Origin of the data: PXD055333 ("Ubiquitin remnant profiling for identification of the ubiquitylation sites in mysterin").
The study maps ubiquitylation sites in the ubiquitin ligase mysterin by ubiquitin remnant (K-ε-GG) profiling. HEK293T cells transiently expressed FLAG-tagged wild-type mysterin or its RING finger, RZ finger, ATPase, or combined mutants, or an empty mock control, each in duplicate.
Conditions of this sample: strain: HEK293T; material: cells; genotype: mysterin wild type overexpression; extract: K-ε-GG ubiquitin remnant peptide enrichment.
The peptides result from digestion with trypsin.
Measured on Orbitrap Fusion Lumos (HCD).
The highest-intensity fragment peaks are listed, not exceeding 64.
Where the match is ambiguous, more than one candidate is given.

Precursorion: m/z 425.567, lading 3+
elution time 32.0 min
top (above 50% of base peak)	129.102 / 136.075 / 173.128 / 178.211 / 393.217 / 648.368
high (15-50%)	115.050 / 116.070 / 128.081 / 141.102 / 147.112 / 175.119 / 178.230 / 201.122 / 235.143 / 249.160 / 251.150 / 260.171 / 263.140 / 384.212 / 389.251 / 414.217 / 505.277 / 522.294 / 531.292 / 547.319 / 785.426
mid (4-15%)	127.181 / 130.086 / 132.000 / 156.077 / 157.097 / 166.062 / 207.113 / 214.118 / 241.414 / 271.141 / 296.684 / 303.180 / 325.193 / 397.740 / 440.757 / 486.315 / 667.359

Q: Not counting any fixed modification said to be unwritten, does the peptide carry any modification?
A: Yep: a diglycine remnant of ubiquitin on K10.

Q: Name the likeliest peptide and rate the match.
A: GGVYLHTSAK(+114.04)K
Probability: 99%

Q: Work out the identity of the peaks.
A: b2 (115.05); y1-H2O (129.10); y1-NH3 (130.09); imm. Y (136.08); y1 (147.11); internal GV (157.10); b3 (214.12); internal VY-CO (235.14); internal LH (251.15); internal VY (263.14); y6-H2O²⁺ (384.21); y2 (389.25); y6²⁺ (393.22); y7-H2O²⁺ (440.76); y8²⁺ (531.29); y4 (547.32); y5 (648.37); y6 (785.43)

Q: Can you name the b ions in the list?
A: b2 and b3.

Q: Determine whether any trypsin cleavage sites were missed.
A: None present.